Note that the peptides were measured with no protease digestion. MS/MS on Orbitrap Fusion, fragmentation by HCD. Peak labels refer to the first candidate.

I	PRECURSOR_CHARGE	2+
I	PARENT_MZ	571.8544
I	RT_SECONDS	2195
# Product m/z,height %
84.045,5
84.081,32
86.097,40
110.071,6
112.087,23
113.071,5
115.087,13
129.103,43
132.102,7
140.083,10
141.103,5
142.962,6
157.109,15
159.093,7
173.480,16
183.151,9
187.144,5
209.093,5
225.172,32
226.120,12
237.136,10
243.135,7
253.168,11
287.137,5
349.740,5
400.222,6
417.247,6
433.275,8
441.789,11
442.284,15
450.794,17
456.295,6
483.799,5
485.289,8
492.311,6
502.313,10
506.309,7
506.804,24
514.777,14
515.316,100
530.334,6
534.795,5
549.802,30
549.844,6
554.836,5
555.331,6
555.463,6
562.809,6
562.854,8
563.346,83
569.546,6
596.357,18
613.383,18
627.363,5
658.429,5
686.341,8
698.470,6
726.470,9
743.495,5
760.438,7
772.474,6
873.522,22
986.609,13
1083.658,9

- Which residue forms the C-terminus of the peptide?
  L/I, leucine or isoleucine.

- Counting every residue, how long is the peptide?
  A total of 9 residues.

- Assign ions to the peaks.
  132.102	y1 +L
417.247	y3 +RE
530.334	y4 +I
658.429	y5 +K
772.474	y6 +N
873.522	y7 +T
986.609	y8 +L
485.289	b4
613.383	b5 +K
726.470	b6 +I
441.789	b7^2+ +R
506.309	b8^2+ +E
243.135	y2-H2O
400.222	y3-NH3
253.168	b2-NH3
596.357	b5-NH3
433.275	b7-NH3^2+
698.470	a6
562.854	precursor-H2O^2+
563.346	precursor-NH3^2+
84.045	E-H2O immonium
84.081	K-NH3 immonium
86.097	L/I immonium
112.087	R-NH3 immonium

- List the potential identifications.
  RLTNKIREL - firm

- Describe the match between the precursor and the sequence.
  m/z calculated: 571.8538. Resulting error: +1.0 ppm.